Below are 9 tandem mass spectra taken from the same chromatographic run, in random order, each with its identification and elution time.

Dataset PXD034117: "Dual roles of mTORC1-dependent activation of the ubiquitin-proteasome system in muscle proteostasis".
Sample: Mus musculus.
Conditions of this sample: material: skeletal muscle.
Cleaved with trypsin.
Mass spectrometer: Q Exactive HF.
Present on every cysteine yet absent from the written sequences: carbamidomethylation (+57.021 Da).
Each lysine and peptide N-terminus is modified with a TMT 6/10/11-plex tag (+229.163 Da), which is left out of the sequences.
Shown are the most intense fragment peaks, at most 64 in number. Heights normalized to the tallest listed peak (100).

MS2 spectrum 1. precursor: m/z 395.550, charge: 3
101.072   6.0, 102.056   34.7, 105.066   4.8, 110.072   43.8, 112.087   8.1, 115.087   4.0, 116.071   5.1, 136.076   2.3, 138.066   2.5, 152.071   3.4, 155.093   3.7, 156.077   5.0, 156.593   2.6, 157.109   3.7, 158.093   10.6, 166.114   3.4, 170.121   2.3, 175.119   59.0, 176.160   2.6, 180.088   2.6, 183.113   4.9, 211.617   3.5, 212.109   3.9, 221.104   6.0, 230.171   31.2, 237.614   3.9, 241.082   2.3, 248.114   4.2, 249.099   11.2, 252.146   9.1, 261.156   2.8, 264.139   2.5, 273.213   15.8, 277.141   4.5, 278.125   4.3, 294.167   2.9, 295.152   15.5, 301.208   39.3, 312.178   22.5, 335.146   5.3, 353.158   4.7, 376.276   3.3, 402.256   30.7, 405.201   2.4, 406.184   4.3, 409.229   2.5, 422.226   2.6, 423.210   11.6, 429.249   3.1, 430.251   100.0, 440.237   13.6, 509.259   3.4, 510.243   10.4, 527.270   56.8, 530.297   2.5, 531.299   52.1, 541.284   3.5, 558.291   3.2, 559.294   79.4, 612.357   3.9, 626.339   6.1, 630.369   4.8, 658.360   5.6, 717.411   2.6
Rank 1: AEEVSQHR
Estimated probability: 0.90
Close rivals: n/a
Peak identities: 101.072 imm. Q; 102.056 imm. E; 110.072 imm. H; 112.087 imm. R-NH3; 156.593 y_2++; 157.109 y_1-H2O; 158.093 y_1-NH3; 175.119 y_1; 212.109 y_3-NH3++; 230.171 whole tag; 264.139 y_4++; 273.213 a_1; 294.167 y_2-H2O; 295.152 y_2-NH3; 301.208 b_1; 312.178 y_2; 335.146 internal SQH-H2O; 353.158 internal SQH; 402.256 a_2; 422.226 y_3-H2O; 423.210 y_3-NH3; 430.251 b_2; 440.237 y_3; 509.259 y_4-H2O; 510.243 y_4-NH3; 527.270 y_4; 531.299 a_3; 541.284 b_3-H2O; 559.294 b_3; 626.339 y_5; 630.369 a_4; 658.360 b_4
Retention time: 14.9 min

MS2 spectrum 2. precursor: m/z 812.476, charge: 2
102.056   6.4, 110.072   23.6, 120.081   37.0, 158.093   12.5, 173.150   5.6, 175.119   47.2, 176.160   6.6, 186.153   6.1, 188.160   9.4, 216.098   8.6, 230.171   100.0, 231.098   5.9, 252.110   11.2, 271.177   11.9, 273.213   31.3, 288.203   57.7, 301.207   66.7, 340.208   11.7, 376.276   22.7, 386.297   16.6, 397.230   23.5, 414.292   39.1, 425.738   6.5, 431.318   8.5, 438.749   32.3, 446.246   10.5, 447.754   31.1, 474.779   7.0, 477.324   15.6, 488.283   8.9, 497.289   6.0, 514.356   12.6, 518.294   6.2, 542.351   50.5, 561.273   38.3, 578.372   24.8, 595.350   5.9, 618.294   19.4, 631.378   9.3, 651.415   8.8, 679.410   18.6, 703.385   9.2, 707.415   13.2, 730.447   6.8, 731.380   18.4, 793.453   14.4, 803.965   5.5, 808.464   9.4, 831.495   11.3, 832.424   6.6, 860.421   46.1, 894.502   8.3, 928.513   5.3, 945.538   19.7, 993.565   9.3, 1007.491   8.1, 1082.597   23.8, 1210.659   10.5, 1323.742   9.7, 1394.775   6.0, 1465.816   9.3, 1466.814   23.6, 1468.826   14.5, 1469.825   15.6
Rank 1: ALQHNTVLTELR
Estimated probability: 0.99
Close rivals: n/a
Peak identities: 102.056 imm. E; 110.072 imm. H; 158.093 y_1-NH3; 175.119 y_1; 216.098 internal NT; 230.171 whole tag; 231.098 internal TE; 252.110 internal HN; 271.177 y_2-NH3; 273.213 a_1; 288.203 y_2; 301.207 b_1; 386.297 a_2; 414.292 b_2; 438.749 b_6-H2O++; 447.754 b_6++; 488.283 b_7-H2O++; 497.289 b_7++; 514.356 a_3; 518.294 y_4; 542.351 b_3; 595.350 b_9-H2O++; 631.378 y_5; 651.415 a_4; 679.410 b_4; 730.447 y_6; 793.453 b_5; 803.965 p-NH3++; 831.495 y_7; 894.502 b_6; 928.513 y_8-NH3; 945.538 y_8; 993.565 b_7; 1082.597 y_9; 1210.659 y_10; 1323.742 y_11
Retention time: 43.4 min

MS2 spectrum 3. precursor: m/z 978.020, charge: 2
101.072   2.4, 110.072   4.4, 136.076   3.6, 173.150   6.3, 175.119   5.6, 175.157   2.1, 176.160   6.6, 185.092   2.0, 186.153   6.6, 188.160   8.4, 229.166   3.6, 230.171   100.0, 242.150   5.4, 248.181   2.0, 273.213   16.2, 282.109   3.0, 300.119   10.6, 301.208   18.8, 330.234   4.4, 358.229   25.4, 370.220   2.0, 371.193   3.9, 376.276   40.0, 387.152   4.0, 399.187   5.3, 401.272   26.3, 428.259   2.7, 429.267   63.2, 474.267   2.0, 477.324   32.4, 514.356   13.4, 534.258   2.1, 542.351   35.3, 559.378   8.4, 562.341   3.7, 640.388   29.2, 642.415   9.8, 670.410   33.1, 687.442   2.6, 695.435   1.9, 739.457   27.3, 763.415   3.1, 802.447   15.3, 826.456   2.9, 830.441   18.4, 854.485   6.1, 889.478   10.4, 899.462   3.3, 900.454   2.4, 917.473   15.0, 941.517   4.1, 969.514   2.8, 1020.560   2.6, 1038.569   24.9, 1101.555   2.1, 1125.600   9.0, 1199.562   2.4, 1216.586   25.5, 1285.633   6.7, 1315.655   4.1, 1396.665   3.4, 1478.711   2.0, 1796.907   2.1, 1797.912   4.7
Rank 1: AGALQCSPSDVYTK
Estimated probability: 0.99
Close rivals: n/a
Peak identities: 101.072 imm. Q; 136.076 imm. Y; 185.092 internal SP; 230.171 whole tag; 242.150 internal LQ; 273.213 a_1; 282.109 internal PSD-H2O; 300.119 internal PSD; 301.208 b_1; 330.234 a_2; 358.229 b_2; 376.276 y_1; 387.152 internal SPSD; 399.187 internal PSDV; 401.272 a_3; 429.267 b_3; 477.324 y_2; 514.356 a_4; 542.351 b_4; 640.388 y_3; 642.415 a_5; 670.410 b_5; 739.457 y_4; 802.447 a_6; 830.441 b_6; 854.485 y_5; 889.478 a_7; 899.462 b_7-H2O; 900.454 b_7-NH3; 917.473 b_7; 941.517 y_6; 969.514 p-NH3++; 1020.560 y_7-H2O; 1038.569 y_7; 1101.555 b_9; 1125.600 y_8; 1199.562 b_10-NH3; 1216.586 b_10; 1285.633 y_9; 1315.655 b_11; 1396.665 y_10-NH3; 1478.711 b_12
Retention time: 44.2 min

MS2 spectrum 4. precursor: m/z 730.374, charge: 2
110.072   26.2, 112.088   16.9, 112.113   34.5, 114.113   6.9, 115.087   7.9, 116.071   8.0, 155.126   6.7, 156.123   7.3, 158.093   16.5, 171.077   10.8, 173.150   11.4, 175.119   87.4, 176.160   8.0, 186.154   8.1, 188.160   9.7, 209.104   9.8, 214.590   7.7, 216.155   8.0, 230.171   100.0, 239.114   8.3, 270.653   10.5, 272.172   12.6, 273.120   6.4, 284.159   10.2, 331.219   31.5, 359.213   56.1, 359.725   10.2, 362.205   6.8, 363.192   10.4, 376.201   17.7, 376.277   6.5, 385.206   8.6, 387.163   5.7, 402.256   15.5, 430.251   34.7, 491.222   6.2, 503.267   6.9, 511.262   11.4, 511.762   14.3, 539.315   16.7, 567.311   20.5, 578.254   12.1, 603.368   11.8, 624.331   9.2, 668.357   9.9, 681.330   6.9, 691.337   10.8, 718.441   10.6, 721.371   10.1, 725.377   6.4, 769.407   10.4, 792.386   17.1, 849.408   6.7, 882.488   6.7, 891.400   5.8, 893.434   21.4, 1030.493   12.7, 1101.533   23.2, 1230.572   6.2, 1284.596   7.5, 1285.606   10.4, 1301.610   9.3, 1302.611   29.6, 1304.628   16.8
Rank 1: EAHTTISSNDR
Estimated probability: 0.99
Close rivals: n/a
Peak identities: 110.072 imm. H; 112.088 imm. R-NH3; 158.093 y_1-NH3; 175.119 y_1; 209.104 internal AH; 230.171 whole tag; 239.114 internal HT; 273.120 y_2-NH3; 331.219 a_1; 359.213 b_1; 376.201 b_5-H2O++; 385.206 b_5++; 387.163 y_3-NH3; 402.256 a_2; 430.251 b_2; 491.222 y_4; 539.315 a_3; 567.311 b_3; 578.254 y_5; 668.357 b_4; 691.337 y_6; 721.371 p-H2O++; 769.407 b_5; 792.386 y_7; 882.488 b_6; 893.434 y_8; 1030.493 y_9; 1101.533 y_10
Retention time: 18.6 min

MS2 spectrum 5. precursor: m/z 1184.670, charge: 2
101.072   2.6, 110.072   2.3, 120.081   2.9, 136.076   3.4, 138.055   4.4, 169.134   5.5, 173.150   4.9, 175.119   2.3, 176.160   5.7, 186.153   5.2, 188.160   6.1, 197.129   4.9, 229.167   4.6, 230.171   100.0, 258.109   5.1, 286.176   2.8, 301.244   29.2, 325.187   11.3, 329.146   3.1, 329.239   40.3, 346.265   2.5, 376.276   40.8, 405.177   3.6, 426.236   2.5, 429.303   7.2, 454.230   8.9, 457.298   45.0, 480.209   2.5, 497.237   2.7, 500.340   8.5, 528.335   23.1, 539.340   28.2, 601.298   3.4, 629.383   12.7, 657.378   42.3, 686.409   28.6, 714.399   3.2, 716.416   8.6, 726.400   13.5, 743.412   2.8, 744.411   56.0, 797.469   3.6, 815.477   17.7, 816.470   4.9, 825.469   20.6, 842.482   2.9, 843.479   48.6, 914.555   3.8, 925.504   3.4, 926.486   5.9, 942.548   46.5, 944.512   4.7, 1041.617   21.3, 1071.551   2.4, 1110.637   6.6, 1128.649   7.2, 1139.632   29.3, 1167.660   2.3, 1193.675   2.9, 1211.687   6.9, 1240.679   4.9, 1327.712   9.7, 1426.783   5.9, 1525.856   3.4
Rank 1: VQAESVVVSTPVQEFYK
Estimated probability: 0.99
Close rivals: n/a
Peak identities: 101.072 imm. Q; 120.081 imm. F; 136.076 imm. Y; 169.134 internal PV-CO; 197.129 internal PV; 230.171 whole tag; 258.109 internal QE; 286.176 internal SVV; 301.244 a_1; 325.187 internal PVQ; 329.146 internal QAE; 329.239 b_1; 376.276 y_1; 405.177 internal QEF; 426.236 internal TPVQ; 429.303 a_2; 454.230 internal PVQE; 457.298 b_2; 500.340 a_3; 528.335 b_3; 539.340 y_2; 601.298 internal PVQEF; 629.383 a_4; 657.378 b_4; 686.409 y_3; 716.416 a_5; 726.400 b_5-H2O; 744.411 b_5; 825.469 b_6-H2O; 843.479 b_6; 914.555 a_7; 926.486 y_5-NH3; 942.548 b_7; 1041.617 b_8; 1110.637 b_9-H2O; 1128.649 b_9; 1139.632 y_7; 1211.687 b_10-H2O; 1240.679 y_8; 1327.712 y_9; 1426.783 y_10; 1525.856 y_11
Retention time: 72.3 min

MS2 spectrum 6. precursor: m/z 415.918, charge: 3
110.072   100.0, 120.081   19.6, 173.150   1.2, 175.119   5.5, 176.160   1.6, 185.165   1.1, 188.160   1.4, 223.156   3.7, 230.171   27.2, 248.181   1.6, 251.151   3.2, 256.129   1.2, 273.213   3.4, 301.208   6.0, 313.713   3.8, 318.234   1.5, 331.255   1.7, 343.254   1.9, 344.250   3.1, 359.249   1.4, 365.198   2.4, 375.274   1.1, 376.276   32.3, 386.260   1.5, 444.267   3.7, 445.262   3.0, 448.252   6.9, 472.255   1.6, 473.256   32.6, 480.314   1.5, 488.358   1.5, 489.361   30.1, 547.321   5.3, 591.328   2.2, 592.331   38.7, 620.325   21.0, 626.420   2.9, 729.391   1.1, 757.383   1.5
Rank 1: ADGFHLK
Estimated probability: 0.99
Close rivals: n/a
Peak identities: 110.072 imm. H; 120.081 imm. F; 223.156 internal HL-CO; 230.171 whole tag; 251.151 internal HL; 273.213 a_1; 301.208 b_1; 313.713 y_3++; 359.249 y_1-NH3; 376.276 y_1; 445.262 a_3; 473.256 b_3; 489.361 y_2; 592.331 a_4; 620.325 b_4; 626.420 y_3; 729.391 a_5; 757.383 b_5
Retention time: 40.3 min

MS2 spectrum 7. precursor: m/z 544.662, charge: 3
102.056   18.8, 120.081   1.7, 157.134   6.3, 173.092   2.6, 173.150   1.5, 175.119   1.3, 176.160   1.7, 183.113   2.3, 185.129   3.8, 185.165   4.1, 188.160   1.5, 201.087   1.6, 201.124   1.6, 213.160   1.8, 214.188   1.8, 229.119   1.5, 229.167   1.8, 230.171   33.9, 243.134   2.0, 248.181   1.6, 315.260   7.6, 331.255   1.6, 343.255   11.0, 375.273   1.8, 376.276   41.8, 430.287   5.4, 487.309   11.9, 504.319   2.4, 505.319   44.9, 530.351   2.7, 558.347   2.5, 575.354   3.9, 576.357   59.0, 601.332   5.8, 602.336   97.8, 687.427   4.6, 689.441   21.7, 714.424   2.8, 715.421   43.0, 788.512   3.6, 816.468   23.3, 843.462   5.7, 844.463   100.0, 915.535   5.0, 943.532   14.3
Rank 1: ISGDLEVLAEK
Estimated probability: 0.99
Close rivals: n/a
Peak identities: 102.056 imm. E; 157.134 internal LA-CO; 173.092 internal AE-CO; 185.129 internal LA; 185.165 internal VL-CO; 201.087 internal AE; 201.124 internal DL-CO; 213.160 internal VL; 229.119 internal DL; 230.171 whole tag; 243.134 internal LE; 315.260 a_1; 343.255 b_1; 376.276 y_1; 430.287 b_2; 487.309 b_3; 505.319 y_2; 558.347 y_3-H2O; 576.357 y_3; 602.336 b_4; 687.427 a_5; 689.441 y_4; 715.421 b_5; 788.512 y_5; 816.468 a_6; 844.463 b_6; 915.535 a_7; 943.532 b_7
Retention time: 73.9 min

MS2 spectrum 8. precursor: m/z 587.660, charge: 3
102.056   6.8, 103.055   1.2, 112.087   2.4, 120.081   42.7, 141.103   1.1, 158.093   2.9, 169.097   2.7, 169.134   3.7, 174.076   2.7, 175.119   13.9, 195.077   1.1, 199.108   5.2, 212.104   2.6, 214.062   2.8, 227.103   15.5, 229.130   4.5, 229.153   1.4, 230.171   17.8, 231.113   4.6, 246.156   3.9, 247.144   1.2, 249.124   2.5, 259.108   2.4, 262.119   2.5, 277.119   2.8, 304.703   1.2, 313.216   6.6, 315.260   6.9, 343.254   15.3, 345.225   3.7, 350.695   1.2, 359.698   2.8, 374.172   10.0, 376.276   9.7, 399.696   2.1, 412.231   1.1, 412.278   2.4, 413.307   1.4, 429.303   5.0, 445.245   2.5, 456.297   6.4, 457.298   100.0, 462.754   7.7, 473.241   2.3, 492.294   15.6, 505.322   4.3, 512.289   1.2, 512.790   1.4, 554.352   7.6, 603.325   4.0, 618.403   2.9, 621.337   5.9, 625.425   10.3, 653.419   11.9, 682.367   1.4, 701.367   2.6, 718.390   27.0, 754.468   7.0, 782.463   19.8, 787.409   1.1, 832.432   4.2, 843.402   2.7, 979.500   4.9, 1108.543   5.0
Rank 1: INPVEFNPEFVAR
Estimated probability: 0.99
Close rivals: n/a
Peak identities: 102.056 imm. E; 112.087 imm. R-NH3; 120.081 imm. F; 158.093 y_1-NH3; 175.119 y_1; 199.108 internal PE-CO; 212.104 internal NP; 227.103 internal PE; 229.130 y_2-NH3; 230.171 whole tag; 246.156 y_2; 247.144 internal FV; 249.124 internal EF-CO; 259.108 internal EF-H2O; 262.119 internal FN; 277.119 internal EF; 315.260 a_1; 343.254 b_1; 345.225 y_3; 350.695 y_6-H2O++; 359.698 y_6++; 374.172 internal PEF; 429.303 a_2; 457.298 b_2; 473.241 internal PVEF; 492.294 y_4; 554.352 b_3; 603.325 y_5-H2O; 621.337 y_5; 625.425 a_4; 653.419 b_4; 701.367 y_6-NH3; 718.390 y_6; 754.468 a_5; 782.463 b_5; 832.432 y_7; 979.500 y_8; 1108.543 y_9
Retention time: 73.5 min

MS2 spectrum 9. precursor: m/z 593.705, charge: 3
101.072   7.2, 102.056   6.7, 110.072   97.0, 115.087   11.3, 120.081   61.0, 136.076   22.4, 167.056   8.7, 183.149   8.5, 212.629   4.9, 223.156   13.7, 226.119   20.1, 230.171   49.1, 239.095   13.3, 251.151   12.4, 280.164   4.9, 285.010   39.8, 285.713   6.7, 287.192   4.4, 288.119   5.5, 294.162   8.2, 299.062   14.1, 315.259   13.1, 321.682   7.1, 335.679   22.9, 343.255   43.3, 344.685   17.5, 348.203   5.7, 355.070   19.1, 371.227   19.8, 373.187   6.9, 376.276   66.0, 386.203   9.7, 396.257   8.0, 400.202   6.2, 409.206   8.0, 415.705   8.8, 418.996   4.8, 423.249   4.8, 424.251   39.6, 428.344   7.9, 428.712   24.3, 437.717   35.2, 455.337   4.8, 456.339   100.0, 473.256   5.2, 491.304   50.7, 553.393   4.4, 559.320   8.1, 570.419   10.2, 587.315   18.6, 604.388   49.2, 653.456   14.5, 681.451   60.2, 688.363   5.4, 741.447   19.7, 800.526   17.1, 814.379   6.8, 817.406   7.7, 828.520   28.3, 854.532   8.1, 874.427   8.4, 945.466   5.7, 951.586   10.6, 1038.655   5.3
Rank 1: LLPQFPLHLDK
Estimated probability: 0.99
Close rivals: n/a
Peak identities: 101.072 imm. Q; 110.072 imm. H; 120.081 imm. F; 223.156 internal LH-CO; 226.119 internal PQ; 230.171 whole tag; 251.151 internal LH; 315.259 a_1; 343.255 b_1; 348.203 internal PLH; 371.227 y_4++; 373.187 internal PQF; 376.276 y_1; 428.344 a_2; 456.339 b_2; 491.304 y_2; 553.393 b_3; 604.388 y_3; 653.456 a_4; 681.451 b_4; 741.447 y_4; 800.526 a_5; 828.520 b_5; 854.532 y_5; 951.586 y_6; 1038.655 b_7
Retention time: 85.4 min